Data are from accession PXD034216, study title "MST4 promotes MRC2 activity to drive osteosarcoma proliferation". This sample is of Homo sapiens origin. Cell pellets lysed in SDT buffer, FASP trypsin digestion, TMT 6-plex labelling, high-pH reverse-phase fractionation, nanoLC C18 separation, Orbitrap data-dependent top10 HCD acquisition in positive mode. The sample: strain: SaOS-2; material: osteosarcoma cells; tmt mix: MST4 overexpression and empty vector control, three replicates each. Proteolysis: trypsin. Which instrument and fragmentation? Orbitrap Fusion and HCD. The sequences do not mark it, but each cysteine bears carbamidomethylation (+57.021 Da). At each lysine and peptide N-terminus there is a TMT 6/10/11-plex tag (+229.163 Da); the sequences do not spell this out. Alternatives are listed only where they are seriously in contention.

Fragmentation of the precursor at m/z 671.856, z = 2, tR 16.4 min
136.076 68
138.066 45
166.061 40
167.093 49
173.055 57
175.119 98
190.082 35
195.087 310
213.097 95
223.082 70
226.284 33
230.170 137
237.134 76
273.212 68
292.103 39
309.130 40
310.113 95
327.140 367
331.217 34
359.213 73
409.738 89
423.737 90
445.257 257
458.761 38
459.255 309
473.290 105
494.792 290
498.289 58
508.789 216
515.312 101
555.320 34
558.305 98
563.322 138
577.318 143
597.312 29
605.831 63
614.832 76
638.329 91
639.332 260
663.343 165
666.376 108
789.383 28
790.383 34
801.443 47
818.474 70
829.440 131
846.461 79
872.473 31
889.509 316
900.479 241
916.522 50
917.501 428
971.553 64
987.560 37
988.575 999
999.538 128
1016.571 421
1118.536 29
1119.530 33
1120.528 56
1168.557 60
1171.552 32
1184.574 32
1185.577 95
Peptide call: ERPAYAVHGN
Confidence: 0.99
Calculated mass: 1341.6992 Da; Matched intensity: 68%; Bond coverage: 7 of 9; Protein's organism: Homo sapiens; Neutral mass: 1341.697 Da; Order taken from the database: P3-Y5
Matched peaks:
136.076 Imm-Y
167.093 int(HG-CO)
173.055 y2-NH3+
190.082 y2+
195.087 int(HG)
230.170 intact tag
237.134 int(VH)
309.130 y3-H2O+
310.113 y3-NH3+
327.140 y3+
331.217 a1+
359.213 b1+
423.737 b5++
459.255 b6++
498.289 b2-NH3+
508.789 b7++
515.312 b2+
577.318 b8++
597.312 b9-NH3++
605.831 b9++
663.343 precursor-NH3++
666.376 b4-NH3+
818.474 a5+
829.440 b5-NH3+
846.461 b5+
889.509 a6+
900.479 b6-NH3+
917.501 b6+
988.575 a7+
999.538 b7-NH3+
1016.571 b7+